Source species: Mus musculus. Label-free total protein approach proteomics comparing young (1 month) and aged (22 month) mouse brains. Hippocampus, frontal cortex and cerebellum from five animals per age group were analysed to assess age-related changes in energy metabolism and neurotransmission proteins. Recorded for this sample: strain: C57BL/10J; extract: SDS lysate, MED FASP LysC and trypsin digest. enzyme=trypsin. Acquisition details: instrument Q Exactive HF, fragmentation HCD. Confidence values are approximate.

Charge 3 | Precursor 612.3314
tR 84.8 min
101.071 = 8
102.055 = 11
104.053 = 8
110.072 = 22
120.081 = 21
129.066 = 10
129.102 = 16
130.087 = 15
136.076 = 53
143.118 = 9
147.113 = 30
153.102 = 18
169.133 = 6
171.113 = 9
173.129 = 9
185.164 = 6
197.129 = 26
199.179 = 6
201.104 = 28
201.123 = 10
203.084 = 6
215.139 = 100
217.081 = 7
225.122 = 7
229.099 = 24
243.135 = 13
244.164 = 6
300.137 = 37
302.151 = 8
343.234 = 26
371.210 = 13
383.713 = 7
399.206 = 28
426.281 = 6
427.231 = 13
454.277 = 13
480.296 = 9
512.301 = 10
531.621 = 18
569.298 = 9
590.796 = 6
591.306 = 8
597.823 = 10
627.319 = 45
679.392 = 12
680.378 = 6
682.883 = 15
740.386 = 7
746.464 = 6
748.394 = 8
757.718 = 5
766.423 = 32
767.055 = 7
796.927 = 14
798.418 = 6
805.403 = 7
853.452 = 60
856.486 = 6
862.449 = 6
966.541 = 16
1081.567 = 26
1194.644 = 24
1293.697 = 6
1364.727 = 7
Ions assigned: {"y1": 147.113, "y3": 343.234, "y4": 480.296, "y6": 679.392, "y7": 766.423, "y7^2": 383.713, "y8": 853.452, "y8^2": 427.231, "y9": 966.541, "y10": 1081.567, "y11": 1194.644, "y11^2": 597.823, "y12": 1293.697, "y13": 1364.727, "y13^2": 682.883, "y14^2": 748.394, "y15^2": 796.927, "y15^3": 531.621, "b2": 243.135, "y1-18": 129.102, "y1-17": 130.087, "b2-18": 225.122, "a1": 102.055, "a2": 215.139, "internal AV-28": 143.118, "internal PV-28": 169.133, "internal AV": 171.113, "internal IS-28": 173.129, "internal PV": 197.129, "internal PM-28": 201.104, "internal IS": 201.123, "internal MA": 203.084, "internal PM": 229.099, "internal PMA": 300.137, "internal MAV": 302.151, "internal PMAV": 399.206, "internal PMAVLD": 627.319, "imm(Q)": 101.071, "imm(M)": 104.053, "imm(H)": 110.072}
Peptide matches:
1) EIPMAVLDISSAQHPVK (0.99)
Calculated monoisotopic mass: 1833.9659 Da; Error: +3.5 ppm; From protein: Plexin domain-containing protein 1 (Plxdc1, Q91ZV7); Protein's organism: Mus musculus; Order not shown by the fragments: E1-I2, A12-Q13, P15-V16